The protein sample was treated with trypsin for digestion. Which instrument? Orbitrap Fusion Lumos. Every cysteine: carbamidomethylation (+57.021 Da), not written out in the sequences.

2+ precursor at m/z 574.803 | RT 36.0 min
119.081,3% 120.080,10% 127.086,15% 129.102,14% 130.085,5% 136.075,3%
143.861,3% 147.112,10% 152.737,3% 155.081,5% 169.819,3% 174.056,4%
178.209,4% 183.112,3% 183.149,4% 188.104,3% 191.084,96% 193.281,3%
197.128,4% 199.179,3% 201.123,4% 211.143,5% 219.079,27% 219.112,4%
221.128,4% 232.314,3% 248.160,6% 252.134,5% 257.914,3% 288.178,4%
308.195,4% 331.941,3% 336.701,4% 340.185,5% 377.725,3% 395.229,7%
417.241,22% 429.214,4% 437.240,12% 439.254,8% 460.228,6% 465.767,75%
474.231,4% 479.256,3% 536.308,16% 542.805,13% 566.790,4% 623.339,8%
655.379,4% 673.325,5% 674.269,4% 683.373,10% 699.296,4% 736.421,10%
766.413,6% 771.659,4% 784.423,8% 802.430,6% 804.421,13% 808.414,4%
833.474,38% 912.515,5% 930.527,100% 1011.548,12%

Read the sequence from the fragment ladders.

With m/z 574.803 and charge 2+, the precursor has a neutral mass of 1147.591 Da.

y series read C-terminus first; origin at water plus a proton (19.018):
y1 147.112: +128.094 = K
y2 248.160: +101.048 = T
y3 395.229: +147.069 = F
y5 623.339: +228.110 = a gap consistent with D + L/I, or E + V, or M + P
y6 736.421: +113.082 = L/I
y7 833.474: +97.053 = P
y8 930.527: +97.053 = P
Beyond the last y ion, up to the whole peptide (MH+): 218.07 = a gap consistent with A + M(+15.99), or M + S

Putting the steps together: <218.07>PPL<228.110>FTK. This is not a full sequence. Any L could be I.

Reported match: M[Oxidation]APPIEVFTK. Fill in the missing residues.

The gap of 218.07 is M[Oxidation]A, calculated 218.073.
The gap of 228.110 is EV, calculated 228.111.
Peptide mass: 1147.595 Da (calculated).

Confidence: 99%
Matched peaks:
Imm-F	120.08
y1-H2O	129.10
y1-NH3	130.09
y1	147.11
b2-CH4SO	155.08
int PI-CO	183.15
a2	191.08
int PI	211.14
b2	219.08
y2	248.16
b3-CH4SO	252.13
int PPI	308.20
int PIE	340.19
y3	395.23
y7++	417.24
int PPIE	437.24
int PIEV	439.25
y8++	465.77
int PPIEV	536.31
precursor-CH4SO++	542.81
y5	623.34
int PPIEVF	683.37
y6	736.42
y7	833.47
y8-H2O	912.52
y8	930.53